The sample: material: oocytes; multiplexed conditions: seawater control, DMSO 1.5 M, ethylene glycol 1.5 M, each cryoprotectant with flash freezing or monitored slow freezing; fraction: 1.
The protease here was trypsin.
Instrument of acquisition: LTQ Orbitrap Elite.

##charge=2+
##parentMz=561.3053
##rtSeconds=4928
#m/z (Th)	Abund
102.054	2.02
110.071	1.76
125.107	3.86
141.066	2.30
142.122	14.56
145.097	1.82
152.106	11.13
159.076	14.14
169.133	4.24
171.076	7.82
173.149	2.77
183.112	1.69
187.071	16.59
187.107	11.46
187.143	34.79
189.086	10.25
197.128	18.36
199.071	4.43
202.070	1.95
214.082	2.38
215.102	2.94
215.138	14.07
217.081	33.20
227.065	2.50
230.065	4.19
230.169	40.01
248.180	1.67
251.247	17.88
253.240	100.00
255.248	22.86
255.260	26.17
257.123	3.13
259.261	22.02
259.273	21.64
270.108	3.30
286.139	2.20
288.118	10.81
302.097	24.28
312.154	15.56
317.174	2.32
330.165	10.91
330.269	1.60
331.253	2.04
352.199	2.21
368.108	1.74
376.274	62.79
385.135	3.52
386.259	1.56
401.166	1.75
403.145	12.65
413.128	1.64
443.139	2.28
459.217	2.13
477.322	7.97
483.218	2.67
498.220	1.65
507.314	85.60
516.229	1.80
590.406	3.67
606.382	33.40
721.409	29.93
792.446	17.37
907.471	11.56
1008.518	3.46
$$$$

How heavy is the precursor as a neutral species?
M = (m/z − 1.00728) × 2 = 1120.596 Da.

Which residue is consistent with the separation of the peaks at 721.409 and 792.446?
Spacing 71.037 -> alanine (A), residue mass 71.037.

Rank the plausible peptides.
LTDADVMK(+229.16)
ID confidence: secure

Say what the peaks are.
376.27: y1+
507.31: y2+
606.38: y3+
721.41: y4+
792.45: y5+
907.47: y6+
1008.52: y7+
215.14: b2+
330.17: b3+
516.23: b5+
352.20: y4-H2O++
197.13: b2-H2O+
312.15: b3-H2O+
498.22: b5-H2O+
187.14: a2+
159.08: int DA-CO
187.07: int DA
187.11: int DV-CO
189.09: int TD-CO
199.07: int TD-H2O
215.10: int DV
217.08: int TD
270.11: int TDA-H2O
286.14: int ADV
288.12: int TDA
302.10: int DAD
401.17: int DADV
403.15: int TDAD
230.17: tag ion

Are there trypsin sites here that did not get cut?
No site was missed.

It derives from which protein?
ATP synthase subunit alpha (MGAL_10B056553, A0A8B6CRC1), residues 261 to 268.

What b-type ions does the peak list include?
b2, b3 and b5.

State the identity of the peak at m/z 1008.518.
For m/z 1008.518, the assignment is y7+: the last 7 residues (TDADVMK), charge 1+.